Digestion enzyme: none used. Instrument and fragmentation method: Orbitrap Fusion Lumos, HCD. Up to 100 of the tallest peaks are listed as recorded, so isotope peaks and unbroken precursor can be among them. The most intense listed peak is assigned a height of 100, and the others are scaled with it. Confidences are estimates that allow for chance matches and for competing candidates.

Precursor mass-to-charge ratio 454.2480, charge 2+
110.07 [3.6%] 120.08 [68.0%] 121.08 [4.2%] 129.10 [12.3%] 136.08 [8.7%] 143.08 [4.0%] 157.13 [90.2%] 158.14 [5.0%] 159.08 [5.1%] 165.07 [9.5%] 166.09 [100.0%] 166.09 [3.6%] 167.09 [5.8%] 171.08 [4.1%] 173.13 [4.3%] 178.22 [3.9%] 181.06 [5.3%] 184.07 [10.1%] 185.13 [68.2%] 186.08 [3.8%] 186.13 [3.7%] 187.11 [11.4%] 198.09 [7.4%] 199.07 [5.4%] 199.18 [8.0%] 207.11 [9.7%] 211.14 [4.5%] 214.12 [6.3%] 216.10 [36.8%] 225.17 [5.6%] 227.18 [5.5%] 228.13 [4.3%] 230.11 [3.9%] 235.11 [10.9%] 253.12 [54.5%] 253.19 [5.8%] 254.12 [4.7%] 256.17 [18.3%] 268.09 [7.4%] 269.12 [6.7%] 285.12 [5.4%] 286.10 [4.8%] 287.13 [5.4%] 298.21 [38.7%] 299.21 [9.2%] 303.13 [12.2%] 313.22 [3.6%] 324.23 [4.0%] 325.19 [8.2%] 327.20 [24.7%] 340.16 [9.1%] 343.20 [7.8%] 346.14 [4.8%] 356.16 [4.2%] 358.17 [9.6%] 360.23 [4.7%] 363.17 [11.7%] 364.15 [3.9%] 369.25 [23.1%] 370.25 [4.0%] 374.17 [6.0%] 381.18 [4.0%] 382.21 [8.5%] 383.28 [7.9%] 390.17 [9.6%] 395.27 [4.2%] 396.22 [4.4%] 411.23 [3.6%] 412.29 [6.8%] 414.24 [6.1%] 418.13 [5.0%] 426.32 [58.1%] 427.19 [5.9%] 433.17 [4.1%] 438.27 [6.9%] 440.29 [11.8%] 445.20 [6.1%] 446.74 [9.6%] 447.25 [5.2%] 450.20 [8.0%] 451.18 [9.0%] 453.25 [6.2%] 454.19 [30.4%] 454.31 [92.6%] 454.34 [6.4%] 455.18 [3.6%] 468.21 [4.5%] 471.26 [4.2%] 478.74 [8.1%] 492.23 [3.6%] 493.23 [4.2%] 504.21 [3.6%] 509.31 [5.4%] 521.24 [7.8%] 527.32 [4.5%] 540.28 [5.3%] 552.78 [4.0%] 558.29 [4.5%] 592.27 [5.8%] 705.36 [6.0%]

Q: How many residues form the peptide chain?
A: Its length is 9 residues.

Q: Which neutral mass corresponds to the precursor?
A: Multiplying (m/z − 1.00728) by 2 gives a neutral mass of 906.481 Da.

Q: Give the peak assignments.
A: y1 166.09, a2 157.13, b2 185.13, imm. F 120.08, y2 253.12, b3 298.21, SQ internal 216.10, b4 369.25, IAA internal 256.17, SQS internal 303.13, b5 440.29, y3-H2O 363.17, y2-H2O 235.11, AASQ internal 358.17, y4-NH3 451.18, LI-CO internal 199.18, y4-H2O 450.20, y5-H2O 521.24, IAAS internal 343.20, SQ-H2O internal 198.09, a5 412.29, ASQ-H2O internal 269.12, ASQS internal 374.17, y7-H2O 705.36, y6-H2O 592.27, y1 isotope 167.09, LI internal 227.18, b6-H2O 509.31, SQS-H2O internal 285.12, ASQ internal 287.13, AS internal 159.08, a2 isotope 158.14, y2 isotope 254.12, y4 468.21, b6 527.32, imm. F isotope 121.08, AA internal 143.08, b4 isotope 370.25, y3 381.18, AAS internal 230.11, y3-NH3 364.15, b2 isotope 186.13

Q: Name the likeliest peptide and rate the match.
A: ALIAASQSF
Certainty: confident

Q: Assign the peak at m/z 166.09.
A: That's y1 at m/z 166.09, in other words the last residue (F), charge 1+.